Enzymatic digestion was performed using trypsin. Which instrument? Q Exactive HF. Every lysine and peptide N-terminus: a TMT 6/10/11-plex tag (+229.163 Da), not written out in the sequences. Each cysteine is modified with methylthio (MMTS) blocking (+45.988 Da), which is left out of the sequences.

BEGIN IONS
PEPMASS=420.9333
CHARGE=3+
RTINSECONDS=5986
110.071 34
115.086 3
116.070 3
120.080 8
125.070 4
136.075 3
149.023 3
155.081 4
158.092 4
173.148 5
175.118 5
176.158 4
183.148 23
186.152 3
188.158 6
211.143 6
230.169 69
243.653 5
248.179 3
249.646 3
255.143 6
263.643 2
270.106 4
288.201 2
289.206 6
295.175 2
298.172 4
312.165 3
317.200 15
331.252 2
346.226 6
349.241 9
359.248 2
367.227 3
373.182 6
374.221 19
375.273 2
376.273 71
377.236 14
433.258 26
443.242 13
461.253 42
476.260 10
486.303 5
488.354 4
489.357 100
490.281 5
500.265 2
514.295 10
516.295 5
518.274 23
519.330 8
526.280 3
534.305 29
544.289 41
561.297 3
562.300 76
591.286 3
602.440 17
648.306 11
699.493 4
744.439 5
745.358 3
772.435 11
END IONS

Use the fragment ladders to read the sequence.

The precursor, m/z 420.9333 with charge state 3+, has neutral mass 1259.778 Da.

Beginning at water plus a proton (19.018), read the y ions from the C-terminus:
y1 376.273: +357.255 = K(+229.16)
y2 489.357: +113.084 = L/I
y3 602.440: +113.083 = L/I
y4 699.493: +97.053 = P
Beyond the last y ion, up to the whole peptide (MH+): 561.29 = a gap (residues unknown)

b ions, from the N-terminus, starting at a proton (1.007):
b1 317.200: +316.193 = S with the terminal +229.16
b2 374.221: +57.021 = G
b3 461.253: +87.032 = S
b4 562.300: +101.047 = T
b6 772.435: +210.135 = a mass that would fit L/I + P
Last b ion to MH+ minus water: 470.34 = a mass that would fit K(+229.16) + L/I

SGSTPILK, calculated mass 1259.785 Da, is the peptide that was matched. The ladders do not distinguish L from I.

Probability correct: 0.99
Peak assignments: 489.357 [y2+]; 562.300 [b4+]; 376.273 [y1+]; 230.169 [intact tag]; 461.253 [b3+]; 544.289 [b4-H2O+]; 534.305 [a4+]; 433.258 [a3+]; 183.148 [internal PI-CO]; 374.221 [b2+]; 602.440 [y3+]; 317.200 [b1+]; 443.242 [b3-H2O+]; 772.435 [b6+]; 289.206 [a1+]; 211.143 [internal PI]; 346.226 [a2+]; 744.439 [a6+]; 699.493 [y4+]; 359.248 [y1-NH3+]